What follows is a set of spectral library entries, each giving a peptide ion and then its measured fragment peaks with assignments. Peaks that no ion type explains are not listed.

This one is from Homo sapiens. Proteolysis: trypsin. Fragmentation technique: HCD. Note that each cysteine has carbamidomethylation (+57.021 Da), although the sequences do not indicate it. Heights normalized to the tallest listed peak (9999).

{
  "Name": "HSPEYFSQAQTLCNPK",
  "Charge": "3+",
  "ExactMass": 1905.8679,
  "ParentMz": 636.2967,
  "peak_list": {"101.071": [2190, "immonium Q"],"102.055": [450, "immonium E"],"110.072": [3227, "immonium H"],"120.081": [9999, "immonium F"],"129.102": [2363, "y1-H2O"],"130.086": [767, "y1-NH3"],"133.043": [608, "immonium C(cam)"],"136.076": [3393, "immonium Y"],"147.113": [1396, "y1"],"185.093": [456, "SP internal"],"187.144": [487, "TL-CO internal"],"197.104": [362, "a2"],"199.108": [374, "PE-CO internal"],"200.103": [864, "QA internal"],"212.103": [451, "NP internal"],"215.139": [406, "TL internal"],"216.098": [1515, "SQ internal"],"225.098": [3068, "b2"],"226.155": [474, "y2-H2O"],"227.102": [708, "PE internal"],"230.114": [484, "QT internal"],"244.165": [3027, "y2"],"275.081": [398, "CN internal"],"287.136": [427, "SQA internal"],"341.182": [655, "y3-NH3"],"358.208": [1450, "y3"],"381.168": [736, "b6 2+"],"390.167": [978, "PEY internal"],"415.677": [900, "b7-H2O 2+"],"421.712": [619, "y7-H2O 2+"],"424.682": [760, "b7 2+"],"451.192": [1734, "b4"],"501.216": [581, "y4-NH3"],"518.239": [2950, "y4"],"537.237": [414, "PEYF internal"],"596.245": [1528, "b5-H2O"],"614.256": [5740, "b5"],"631.323": [2178, "y5"],"732.370": [4438, "y6"],"743.315": [1279, "b6-H2O"],"761.325": [2505, "b6"],"830.347": [1309, "b7-H2O"],"842.416": [684, "y7-H2O"],"843.405": [1838, "y7-NH3"],"848.361": [559, "b7"],"860.429": [2415, "y7"],"913.462": [361, "y8-H2O"],"931.468": [2138, "y8"],"976.417": [1027, "b8"],"1047.457": [559, "b9"]}
}
Confidence in the match: near certain